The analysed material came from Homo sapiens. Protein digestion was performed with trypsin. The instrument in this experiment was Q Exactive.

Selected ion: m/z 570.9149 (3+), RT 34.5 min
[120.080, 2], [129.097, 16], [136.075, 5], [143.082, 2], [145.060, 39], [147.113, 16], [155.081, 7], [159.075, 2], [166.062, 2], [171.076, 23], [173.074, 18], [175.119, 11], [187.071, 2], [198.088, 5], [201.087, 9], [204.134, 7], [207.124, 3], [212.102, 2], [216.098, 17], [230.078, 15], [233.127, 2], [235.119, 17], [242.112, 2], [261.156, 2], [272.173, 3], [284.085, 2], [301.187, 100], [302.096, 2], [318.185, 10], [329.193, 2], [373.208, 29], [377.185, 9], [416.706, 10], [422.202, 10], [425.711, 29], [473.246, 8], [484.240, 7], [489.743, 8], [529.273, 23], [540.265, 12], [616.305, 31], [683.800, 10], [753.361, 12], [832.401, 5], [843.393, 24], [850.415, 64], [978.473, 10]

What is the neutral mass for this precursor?
The value is 1709.723 Da, the product of (m/z − 1.00728) and 3.

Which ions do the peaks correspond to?
175.119 → y1+
529.273 → y4+
616.305 → y5+
753.361 → y6+
377.185 → y6++
850.415 → y7+
425.711 → y7++
978.473 → y9+
489.743 → y9++
540.265 → y10++
683.800 → y13++
145.060 → b2+
216.098 → b3+
832.401 → y7-H2O+
416.706 → y7-H2O++
198.088 → b3-H2O+
159.075 → int. TG
187.071 → int. EG
201.087 → int. AE
207.124 → int. PH-CO
235.119 → int. PH
284.085 → int. EGD-H2O
302.096 → int. EGD

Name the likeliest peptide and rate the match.
SGAEGDDTGAPHSPQER, 99%